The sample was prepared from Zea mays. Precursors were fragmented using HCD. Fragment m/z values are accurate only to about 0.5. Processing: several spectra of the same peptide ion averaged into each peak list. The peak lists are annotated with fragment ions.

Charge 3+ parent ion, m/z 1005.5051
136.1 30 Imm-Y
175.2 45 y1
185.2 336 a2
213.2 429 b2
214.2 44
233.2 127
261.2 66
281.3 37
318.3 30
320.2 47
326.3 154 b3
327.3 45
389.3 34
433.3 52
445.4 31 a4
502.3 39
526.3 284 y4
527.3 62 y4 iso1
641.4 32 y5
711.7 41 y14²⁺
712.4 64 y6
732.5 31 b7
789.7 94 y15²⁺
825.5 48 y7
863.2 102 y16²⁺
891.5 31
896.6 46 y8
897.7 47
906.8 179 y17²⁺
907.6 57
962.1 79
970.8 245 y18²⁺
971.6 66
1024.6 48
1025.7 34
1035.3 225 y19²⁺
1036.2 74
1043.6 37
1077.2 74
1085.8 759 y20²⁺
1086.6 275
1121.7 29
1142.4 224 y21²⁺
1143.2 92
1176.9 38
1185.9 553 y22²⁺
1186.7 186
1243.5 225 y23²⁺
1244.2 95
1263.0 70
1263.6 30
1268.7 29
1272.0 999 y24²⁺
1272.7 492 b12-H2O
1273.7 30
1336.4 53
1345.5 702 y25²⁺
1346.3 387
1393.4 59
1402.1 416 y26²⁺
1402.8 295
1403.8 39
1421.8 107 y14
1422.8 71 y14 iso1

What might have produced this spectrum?
LVLFGDSITEQSFRPGGWGAALADTYSR, 0.99